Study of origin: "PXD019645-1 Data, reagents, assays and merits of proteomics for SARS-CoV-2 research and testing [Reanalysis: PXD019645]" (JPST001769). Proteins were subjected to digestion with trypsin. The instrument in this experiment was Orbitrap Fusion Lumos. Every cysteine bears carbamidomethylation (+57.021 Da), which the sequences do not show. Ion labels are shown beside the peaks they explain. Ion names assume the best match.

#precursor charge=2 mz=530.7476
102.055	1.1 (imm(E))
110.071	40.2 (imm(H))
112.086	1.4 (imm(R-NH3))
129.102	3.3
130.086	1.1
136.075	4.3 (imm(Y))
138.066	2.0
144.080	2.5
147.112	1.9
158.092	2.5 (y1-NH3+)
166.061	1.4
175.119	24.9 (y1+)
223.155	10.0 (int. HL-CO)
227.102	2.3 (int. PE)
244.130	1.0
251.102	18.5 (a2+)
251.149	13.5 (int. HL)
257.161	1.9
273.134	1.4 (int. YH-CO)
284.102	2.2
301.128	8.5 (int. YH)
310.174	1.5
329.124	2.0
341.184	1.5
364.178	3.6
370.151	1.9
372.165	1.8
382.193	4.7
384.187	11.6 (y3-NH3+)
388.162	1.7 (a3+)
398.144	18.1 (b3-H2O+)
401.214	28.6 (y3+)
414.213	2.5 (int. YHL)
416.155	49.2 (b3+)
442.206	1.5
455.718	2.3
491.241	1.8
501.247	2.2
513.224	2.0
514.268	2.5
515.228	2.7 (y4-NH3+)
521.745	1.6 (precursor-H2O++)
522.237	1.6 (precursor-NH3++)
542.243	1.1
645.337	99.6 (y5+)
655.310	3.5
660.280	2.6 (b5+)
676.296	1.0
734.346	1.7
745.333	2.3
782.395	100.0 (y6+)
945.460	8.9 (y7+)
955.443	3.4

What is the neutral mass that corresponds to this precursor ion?
It comes to 1059.481 Da, via (m/z − 1.00728) × 2.

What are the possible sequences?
{"DYHLMPER": "99%"}